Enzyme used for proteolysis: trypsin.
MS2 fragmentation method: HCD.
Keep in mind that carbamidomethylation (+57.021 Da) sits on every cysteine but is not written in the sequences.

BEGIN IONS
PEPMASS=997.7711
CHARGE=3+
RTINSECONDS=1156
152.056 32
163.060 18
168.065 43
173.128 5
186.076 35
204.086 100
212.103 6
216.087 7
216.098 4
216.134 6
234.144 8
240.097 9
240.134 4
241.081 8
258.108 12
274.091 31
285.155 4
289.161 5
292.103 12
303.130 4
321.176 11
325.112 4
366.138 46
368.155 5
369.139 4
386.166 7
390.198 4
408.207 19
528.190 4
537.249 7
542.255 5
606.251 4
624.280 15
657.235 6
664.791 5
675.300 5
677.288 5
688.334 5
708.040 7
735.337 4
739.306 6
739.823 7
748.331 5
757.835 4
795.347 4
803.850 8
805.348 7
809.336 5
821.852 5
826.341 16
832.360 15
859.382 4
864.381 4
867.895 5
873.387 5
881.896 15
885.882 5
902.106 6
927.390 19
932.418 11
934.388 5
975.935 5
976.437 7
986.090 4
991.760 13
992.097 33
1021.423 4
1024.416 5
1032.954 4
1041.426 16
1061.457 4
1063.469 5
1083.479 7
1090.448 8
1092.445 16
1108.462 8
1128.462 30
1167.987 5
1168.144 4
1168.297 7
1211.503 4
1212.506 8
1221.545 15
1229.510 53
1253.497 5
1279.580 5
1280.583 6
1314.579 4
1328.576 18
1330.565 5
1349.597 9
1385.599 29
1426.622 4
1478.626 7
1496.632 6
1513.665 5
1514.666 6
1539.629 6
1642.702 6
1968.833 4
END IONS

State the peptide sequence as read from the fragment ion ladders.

Precursor record: m/z 997.7711 | charge 3+ | neutral mass 2990.291 Da.

y-ion ladder, read starting at the C-terminus, from H2O plus a proton (19.018):
y2 234.144: +215.126 = a gap that could be K + S
y3 321.176: +87.032 = S
y4 408.207: +87.031 = S
y5 537.249: +129.042 = E
y6 624.280: +87.031 = S
y7 739.306: +115.026 = D
y8 826.341: +87.035 = S
y9 927.390: +101.049 = T
y10 1041.426: +114.036 = N
y11 1128.462: +87.036 = S
y12 1229.510: +101.048 = T
y13 1328.576: +99.066 = V
y14 1385.599: +57.023 = G
y15 1513.665: +128.066 = Q
y16 1642.702: +129.037 = E
How far from the last y ion to MH+? 1348.60 = a gap, left open

b ladder, read from the N-terminal end, beginning with a proton (1.007):
b2 216.134: +215.127 = a gap that could be K + S
b? 606.251: +390.117 = a gap, left open
b? 677.288: +71.037 = A
b? 805.348: +128.060 = Q
b? 934.388: +129.040 = E
b? 1021.423: +87.035 = S
b? 1108.462: +87.039 = S
b? 1221.545: +113.083 = L/I
b? 1349.597: +128.052 = Q
b? 1478.626: +129.029 = E

These steps get as far as [215.127][390.117]AQESSLQEQGVTSNTSDSESS[215.126], leaving the gaps open. I and L are not distinguished.

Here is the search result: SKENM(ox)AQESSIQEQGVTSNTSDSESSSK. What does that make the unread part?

- SK: calculated 215.127, observed 215.127
- ENM(ox): calculated 390.121, observed 390.117
- SK: calculated 215.127, observed 215.126
Its calculated mass is 2990.289 Da, and the precursor gives 2990.291.

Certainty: 99%
Explained peaks: 216.134: b2; 234.144: y2; 240.097: int QE-H2O; 258.108: int QE; 285.155: int QGV; 321.176: y3; 368.155: int QEQ-H2O; 386.166: int QEQ; 390.198: y4-H2O; 408.207: y4; 537.249: y5; 542.255: b5-CH4SO; 606.251: b5; 624.280: y6; 664.791: y13^2+; 675.300: b12^2+; 677.288: b6; 739.306: y7; 739.823: b13^2+; 748.331: y15-H2O^2+; 795.347: b14-NH3^2+; 803.850: b14^2+; 805.348: b7; 821.852: y16^2+; 826.341: y8; 832.360: b15^2+; 873.387: b16-NH3^2+; 881.896: b16^2+; 885.882: y17^2+; 927.390: y9; 932.418: b17^2+; 934.388: b8; 975.935: b18^2+; 976.437: precursor-CH4SO^3+; 991.760: precursor-H2O^3+; 992.097: precursor-NH3^3+; 1021.423: b9; 1032.954: b19^2+; 1041.426: y10; 1083.479: b20^2+; 1090.448: b10-H2O; 1108.462: b10; 1128.462: y11; 1211.503: y12-H2O; 1221.545: b11; 1229.510: y12; 1328.576: y13; 1349.597: b12; 1385.599: y14; 1478.626: b13; 1496.632: y15-NH3; 1513.665: y15; 1514.666: y15 13C; 1642.702: y16
Apparently also in the isolation window: QSSYSQQPYNNQGQQQNM(ox)ESSGSQGGR [z=3] - 216.098: b2; 289.161: y3; 303.130: b3; 735.337: y8; 809.336: b7; 864.381: y9